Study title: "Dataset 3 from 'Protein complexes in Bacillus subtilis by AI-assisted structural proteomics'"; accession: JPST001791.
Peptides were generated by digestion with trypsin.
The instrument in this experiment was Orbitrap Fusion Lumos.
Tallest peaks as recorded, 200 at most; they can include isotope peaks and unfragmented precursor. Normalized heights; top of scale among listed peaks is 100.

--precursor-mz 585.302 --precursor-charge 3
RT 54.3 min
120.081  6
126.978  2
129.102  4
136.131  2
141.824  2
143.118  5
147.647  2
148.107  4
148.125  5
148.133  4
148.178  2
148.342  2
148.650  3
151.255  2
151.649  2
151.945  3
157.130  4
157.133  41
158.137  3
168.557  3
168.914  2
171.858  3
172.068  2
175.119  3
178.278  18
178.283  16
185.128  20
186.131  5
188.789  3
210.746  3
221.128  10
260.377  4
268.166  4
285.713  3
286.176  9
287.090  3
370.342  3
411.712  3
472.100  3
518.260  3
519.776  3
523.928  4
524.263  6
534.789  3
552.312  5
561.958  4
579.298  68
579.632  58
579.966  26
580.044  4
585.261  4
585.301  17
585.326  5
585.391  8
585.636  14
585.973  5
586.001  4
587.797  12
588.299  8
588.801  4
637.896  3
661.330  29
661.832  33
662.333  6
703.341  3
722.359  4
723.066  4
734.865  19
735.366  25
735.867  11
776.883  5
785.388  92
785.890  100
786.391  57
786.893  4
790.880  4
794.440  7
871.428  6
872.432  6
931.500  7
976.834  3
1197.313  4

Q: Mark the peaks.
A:
- 175.119: y1 +R
- 552.312: y4 +TYL
- 794.440: y6 +EL
- 931.500: y7 +H
- 587.797: y9²⁺ +NE
- 661.330: y10²⁺ +F
- 734.865: y11²⁺ +F
- 785.388: y12²⁺ +T
- 523.928: y12³⁺
- 185.128: b2 +AL
- 286.176: b3 +T
- 268.166: b3-H2O
- 157.133: a2
- 579.298: precursor-H2O³⁺
- 585.301: precursor³⁺
- 120.081: imm F
- 158.137: a2 13C
- 186.131: b2 13C
- 524.263: y12³⁺ 13C
- 579.632: precursor-H2O³⁺ 13C
- 579.966: precursor-H2O³⁺ 13C2
- 585.636: precursor³⁺ 13C
- 585.973: precursor³⁺ 13C2
- 588.299: y9²⁺ 13C
- 588.801: y9²⁺ 13C2
- 661.832: y10²⁺ 13C
- 662.333: y10²⁺ 13C2
- 735.366: y11²⁺ 13C
- 735.867: y11²⁺ 13C2
- 785.890: y12²⁺ 13C
- 786.391: y12²⁺ 13C2
- 786.893: y12²⁺ 13C3

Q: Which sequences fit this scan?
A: ALTFFNEHELTYLR (confidence 99%)